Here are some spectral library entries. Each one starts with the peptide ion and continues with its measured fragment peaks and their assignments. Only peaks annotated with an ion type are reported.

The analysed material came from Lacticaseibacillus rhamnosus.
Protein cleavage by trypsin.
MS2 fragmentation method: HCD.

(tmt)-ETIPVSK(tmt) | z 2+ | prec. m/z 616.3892
230.170	580	tag ion
331.218	105	a(1)
359.213	168	b(1)
376.276	214	y(1)
432.263	47	a(2)
442.252	48	b(2)-H2O
460.260	346	b(2)
463.309	128	y(2)
545.350	200	a(3)
555.334	63	b(3)-H2O
573.345	490	b(3)
607.386	107	parent-H2O++
607.874	85	parent-NH3++
659.429	999	y(4)
670.395	39	b(4)
769.469	41	b(5)
772.518	78	y(5)
856.500	71	b(6)
873.561	151	y(6)
Match confidence: 99%